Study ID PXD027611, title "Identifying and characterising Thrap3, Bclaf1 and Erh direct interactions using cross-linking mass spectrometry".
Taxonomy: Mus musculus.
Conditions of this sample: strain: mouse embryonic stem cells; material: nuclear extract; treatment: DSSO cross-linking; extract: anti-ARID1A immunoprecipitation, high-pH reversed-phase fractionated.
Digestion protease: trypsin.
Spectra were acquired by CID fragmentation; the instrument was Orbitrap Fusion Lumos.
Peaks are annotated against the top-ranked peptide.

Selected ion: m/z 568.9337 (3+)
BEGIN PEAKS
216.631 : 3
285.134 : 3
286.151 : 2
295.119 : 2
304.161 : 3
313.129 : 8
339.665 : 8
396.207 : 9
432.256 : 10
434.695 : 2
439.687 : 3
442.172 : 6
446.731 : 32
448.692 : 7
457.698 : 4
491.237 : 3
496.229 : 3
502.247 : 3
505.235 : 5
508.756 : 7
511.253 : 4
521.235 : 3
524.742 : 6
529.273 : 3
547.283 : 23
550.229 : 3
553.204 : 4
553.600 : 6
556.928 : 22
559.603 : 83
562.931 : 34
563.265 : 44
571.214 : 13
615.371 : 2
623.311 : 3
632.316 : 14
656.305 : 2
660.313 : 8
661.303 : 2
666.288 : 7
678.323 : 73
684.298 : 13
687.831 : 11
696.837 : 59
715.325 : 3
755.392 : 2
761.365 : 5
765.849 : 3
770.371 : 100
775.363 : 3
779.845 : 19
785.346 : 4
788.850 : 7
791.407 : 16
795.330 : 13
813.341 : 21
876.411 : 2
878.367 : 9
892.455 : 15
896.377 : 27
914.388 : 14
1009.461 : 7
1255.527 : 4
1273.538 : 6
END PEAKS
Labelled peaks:
| m/z | ion |
|---|---|
| 432.256 | y3 +REK |
| 216.631 | y3²⁺ |
| 547.283 | y4 +D |
| 678.323 | y5 +M |
| 339.665 | y5²⁺ |
| 791.407 | y6 +I |
| 396.207 | y6²⁺ |
| 892.455 | y7 +T |
| 446.731 | y7²⁺ |
| 511.253 | y8²⁺ +E |
| 632.316 | y10²⁺ +EL |
| 696.837 | y11²⁺ +E |
| 770.371 | y12²⁺ +F |
| 313.129 | b2 +[Formyl]-HF |
| 442.172 | b3 +E |
| 571.214 | b4 +E |
| 684.298 | b5 +L |
| 813.341 | b6 +E |
| 914.388 | b7 +T |
| 457.698 | b7²⁺ |
| 1273.538 | b10 +IMD |
| 715.325 | b11²⁺ +R |
| 779.845 | b12²⁺ +E |
| 529.273 | y4-H2O |
| 660.313 | y5-H2O |
| 661.303 | y5-NH3 |
| 502.247 | y8-H2O²⁺ |
| 623.311 | y10-H2O²⁺ |
| 687.831 | y11-H2O²⁺ |
| 761.365 | y12-H2O²⁺ |
| 295.119 | b2-H2O |
| 553.204 | b4-H2O |
| 666.288 | b5-H2O |
| 795.330 | b6-H2O |
| 896.377 | b7-H2O |
| 448.692 | b7-H2O²⁺ |
| 1009.461 | b8-H2O |
| 505.235 | b8-H2O²⁺ |
| 1255.527 | b10-H2O |
| 285.134 | a2 |
| 656.305 | a5 |
| 785.346 | a6 |
| 562.931 | p-H2O³⁺ |
| 286.151 | RE internal |
| 563.265 | p-H2O³⁺ M+1 |
Peptide matches:
#1 [Formyl]-HFEELETIMDREK, 80%
Neutral mass: 1703.779 Da